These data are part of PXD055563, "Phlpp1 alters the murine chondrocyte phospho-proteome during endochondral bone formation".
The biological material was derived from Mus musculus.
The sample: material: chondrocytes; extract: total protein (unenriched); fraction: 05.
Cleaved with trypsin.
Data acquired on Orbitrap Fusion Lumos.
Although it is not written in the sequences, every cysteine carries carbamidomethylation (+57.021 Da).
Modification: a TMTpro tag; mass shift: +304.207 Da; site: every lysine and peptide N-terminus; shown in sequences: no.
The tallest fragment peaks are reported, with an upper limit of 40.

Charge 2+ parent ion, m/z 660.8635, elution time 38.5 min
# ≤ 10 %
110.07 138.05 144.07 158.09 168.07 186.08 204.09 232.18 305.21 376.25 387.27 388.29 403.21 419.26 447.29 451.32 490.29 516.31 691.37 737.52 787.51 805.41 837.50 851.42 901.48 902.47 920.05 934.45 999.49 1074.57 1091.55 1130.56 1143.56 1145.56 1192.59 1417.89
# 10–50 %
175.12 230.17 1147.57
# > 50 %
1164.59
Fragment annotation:
  175.12 y1 +R
  387.27 y3 +LV
  516.31 y4 +E
  902.47 y8
  419.26 b1 +N
  490.29 b2 +A
  691.37 b4 +SN
  805.41 b5 +N
  934.45 b6 +E
  158.09 y1-NH3
  305.21 tag ion
Peptide call: NASNNELVR
Probability: 0.99
PTMs: only the fixed ones | Backbone bonds with an ion: 6 of 8 | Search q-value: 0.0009 | From protein: Small ribosomal subunit protein eS8 (Rps8, P62242) | Neutral mass: 1319.712 Da | Cleavage: one end was not made by the enzyme | Stretches of unproven order: S3-N4, L7-V8